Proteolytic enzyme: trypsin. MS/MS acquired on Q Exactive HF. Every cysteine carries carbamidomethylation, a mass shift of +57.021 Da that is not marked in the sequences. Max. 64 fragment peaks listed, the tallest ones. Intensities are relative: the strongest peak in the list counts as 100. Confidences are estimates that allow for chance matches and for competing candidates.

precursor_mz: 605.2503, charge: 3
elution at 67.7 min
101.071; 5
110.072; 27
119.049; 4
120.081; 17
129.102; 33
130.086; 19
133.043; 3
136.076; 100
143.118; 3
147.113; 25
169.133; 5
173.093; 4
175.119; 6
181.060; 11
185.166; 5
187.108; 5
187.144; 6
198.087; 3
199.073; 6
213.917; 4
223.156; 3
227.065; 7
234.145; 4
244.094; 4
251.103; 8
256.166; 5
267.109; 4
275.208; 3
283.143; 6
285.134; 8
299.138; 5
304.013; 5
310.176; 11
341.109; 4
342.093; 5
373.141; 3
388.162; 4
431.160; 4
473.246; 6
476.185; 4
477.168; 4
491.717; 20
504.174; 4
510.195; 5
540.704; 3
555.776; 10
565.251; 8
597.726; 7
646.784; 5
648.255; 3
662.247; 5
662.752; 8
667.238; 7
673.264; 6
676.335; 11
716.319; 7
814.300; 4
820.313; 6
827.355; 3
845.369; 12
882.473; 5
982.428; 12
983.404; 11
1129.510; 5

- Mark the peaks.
  m/z 147.113: y1
m/z 310.176: y2
m/z 716.319: y5
m/z 845.369: y6
m/z 982.428: y7
m/z 491.717: y7^2
m/z 565.251: y8^2
m/z 646.784: y9^2
m/z 244.094: b2
m/z 129.102: y1-18
m/z 130.086: y1-17
m/z 827.355: y6-18
m/z 227.065: b2-17
m/z 341.109: b3-18
m/z 342.093: b3-17
m/z 504.174: b4-18
m/z 667.238: b5-18
m/z 814.300: b6-18
m/z 476.185: b7-18^2
m/z 540.704: b8-18^2
m/z 597.726: b9-18^2
m/z 662.247: b10-18^2
m/z 101.071: a1
m/z 267.109: internal-HE
m/z 285.134: internal-FH
m/z 510.195: internal-HENE
m/z 110.072: imm H
m/z 120.081: imm F
m/z 136.076: imm Y
m/z 662.752: b10-18^2+i

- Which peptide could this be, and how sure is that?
    QDDYYFHENEYYK (confidence 0.99)

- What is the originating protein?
  dTDP-6-deoxy-L-hexose 3-O-methyltransferase (HCBAA847_0762, A0AAI8MLP5), residues 7 to 19; it is shared, with other genes numbering 1.

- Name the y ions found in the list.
  y1, y2, y5, y6, y7, y8 and y9.

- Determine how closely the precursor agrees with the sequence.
  The computed m/z is 605.2495; the error is therefore +1.3 ppm.